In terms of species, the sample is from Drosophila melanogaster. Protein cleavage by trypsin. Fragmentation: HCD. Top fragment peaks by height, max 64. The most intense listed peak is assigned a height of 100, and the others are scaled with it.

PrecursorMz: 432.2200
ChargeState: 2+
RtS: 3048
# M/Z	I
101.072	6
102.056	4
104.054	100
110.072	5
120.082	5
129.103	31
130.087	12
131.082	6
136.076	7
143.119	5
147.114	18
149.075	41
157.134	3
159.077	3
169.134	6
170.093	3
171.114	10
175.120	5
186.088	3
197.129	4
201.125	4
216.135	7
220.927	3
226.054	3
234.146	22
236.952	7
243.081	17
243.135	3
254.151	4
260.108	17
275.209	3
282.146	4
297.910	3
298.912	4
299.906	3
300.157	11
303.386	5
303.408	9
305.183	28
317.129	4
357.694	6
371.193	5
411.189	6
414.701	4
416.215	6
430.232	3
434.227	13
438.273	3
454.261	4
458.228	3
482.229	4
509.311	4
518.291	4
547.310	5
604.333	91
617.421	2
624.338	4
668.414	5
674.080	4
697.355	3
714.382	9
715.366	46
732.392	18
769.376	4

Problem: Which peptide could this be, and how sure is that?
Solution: MQGLEASK
Estimated confidence: high, 99%

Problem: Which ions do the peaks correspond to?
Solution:
M immonium	104.054
y_6+	604.333
y_7-NH3+	715.366
y_1-H2O+	129.103
y_3+	305.183
y_2+	234.146
y_7+	732.392
y_1+	147.114
b_2+	260.108
b_2-NH3+	243.081
y_4+	434.227
y_1-NH3+	130.087
internal GLE	300.157
internal GL	171.114
y_7-H2O+	714.382
y_2-H2O+	216.135
y_4-H2O+	416.215
y_7-H2O++	357.694
Q immonium	101.072
internal AS-CO	131.082
y_5+	547.310
internal GL-CO	143.119
internal GLEA	371.193
internal GLE-H2O	282.146
b_3+	317.129
E immonium	102.056
internal LE	243.135
internal AS	159.077
internal QG	186.088

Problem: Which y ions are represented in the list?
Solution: y1, y2, y3, y4, y5, y6 and y7.